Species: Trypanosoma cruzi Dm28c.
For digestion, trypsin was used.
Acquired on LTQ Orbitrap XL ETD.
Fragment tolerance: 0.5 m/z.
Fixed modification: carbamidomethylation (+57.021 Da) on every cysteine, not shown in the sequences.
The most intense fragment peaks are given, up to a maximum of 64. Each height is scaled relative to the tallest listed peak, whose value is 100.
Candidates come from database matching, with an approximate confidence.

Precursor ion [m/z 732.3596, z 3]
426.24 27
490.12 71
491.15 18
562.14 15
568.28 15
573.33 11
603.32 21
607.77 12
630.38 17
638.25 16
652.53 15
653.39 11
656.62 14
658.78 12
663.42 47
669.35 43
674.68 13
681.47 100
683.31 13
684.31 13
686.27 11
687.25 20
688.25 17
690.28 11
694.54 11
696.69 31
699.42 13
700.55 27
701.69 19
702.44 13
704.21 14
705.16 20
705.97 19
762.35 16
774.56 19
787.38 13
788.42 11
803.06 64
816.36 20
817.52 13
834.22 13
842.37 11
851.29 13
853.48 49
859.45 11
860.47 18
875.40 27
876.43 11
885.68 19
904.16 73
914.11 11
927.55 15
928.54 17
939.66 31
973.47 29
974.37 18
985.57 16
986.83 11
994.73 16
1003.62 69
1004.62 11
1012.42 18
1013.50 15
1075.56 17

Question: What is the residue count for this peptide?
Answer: The peptide is 20 residues long.

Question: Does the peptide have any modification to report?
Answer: Yes, report acetylation on the N-terminus and oxidation on M1.

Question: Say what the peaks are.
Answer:
  927.55 y8
  568.28 y10++
  681.47 y12++
  774.56 y14++
  803.06 y15++
  853.48 y16++
  904.16 y17++
  939.66 y18++
  1003.62 y19++
  669.35 y19+++
  490.12 b4
  834.22 b8
  683.31 b13++
  816.36 b8-H2O
  603.32 y5-NH3 or y17+++
  491.15 b4 iso1

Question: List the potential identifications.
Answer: [+42.0106]-M[+15.9949]QATTGSVPEHAPPIWGVMK (0.99)